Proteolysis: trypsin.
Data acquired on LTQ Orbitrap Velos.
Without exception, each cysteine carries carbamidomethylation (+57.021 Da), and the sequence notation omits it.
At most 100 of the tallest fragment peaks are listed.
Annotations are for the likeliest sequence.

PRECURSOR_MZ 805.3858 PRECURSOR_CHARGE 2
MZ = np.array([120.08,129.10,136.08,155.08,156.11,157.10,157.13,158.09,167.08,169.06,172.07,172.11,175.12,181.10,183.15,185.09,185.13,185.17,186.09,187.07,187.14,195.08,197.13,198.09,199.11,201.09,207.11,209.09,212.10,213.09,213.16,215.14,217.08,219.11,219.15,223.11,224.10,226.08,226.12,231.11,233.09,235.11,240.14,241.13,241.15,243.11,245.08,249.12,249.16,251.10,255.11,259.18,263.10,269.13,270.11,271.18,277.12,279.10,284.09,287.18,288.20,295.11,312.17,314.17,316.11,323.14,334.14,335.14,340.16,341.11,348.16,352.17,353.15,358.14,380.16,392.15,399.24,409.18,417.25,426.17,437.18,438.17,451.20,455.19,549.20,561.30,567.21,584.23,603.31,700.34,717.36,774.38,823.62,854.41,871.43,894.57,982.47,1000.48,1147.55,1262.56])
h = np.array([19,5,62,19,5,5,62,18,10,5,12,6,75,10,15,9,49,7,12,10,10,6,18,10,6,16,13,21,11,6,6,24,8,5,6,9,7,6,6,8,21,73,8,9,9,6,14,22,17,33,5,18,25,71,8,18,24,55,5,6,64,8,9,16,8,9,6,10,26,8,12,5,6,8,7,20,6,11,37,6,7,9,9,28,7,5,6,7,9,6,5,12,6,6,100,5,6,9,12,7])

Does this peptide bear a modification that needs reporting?
No, nothing to report.

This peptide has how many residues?
14 amino acid residues.

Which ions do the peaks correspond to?
175.12 [y1 +R], 288.20 [y2 +I], 417.25 [y3 +E], 603.31 [y5 +AD], 717.36 [y6 +N], 774.38 [y7 +G], 871.43 [y8 +P], 1000.48 [y9 +E], 1147.55 [y10 +F], 1262.56 [y11 +D], 185.13 [b2 +AL], 158.09 [y1-NH3], 271.18 [y2-NH3], 399.24 [y3-H2O], 700.34 [y6-NH3], 854.41 [y8-NH3], 982.47 [y9-H2O], 157.13 [a2], 243.11 [int. GNA], 269.13 [int. PGN], 316.11 [int. ADE], 340.16 [int. PGNA], 358.14 [int. GNAD], 426.17 [int. YDF], 455.19 [int. PGNAD], 584.23 [int. PGNADE], 120.08 [Imm-F], 136.08 [Imm-Y]

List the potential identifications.
1) ALYDFEPGNADEIR [secure]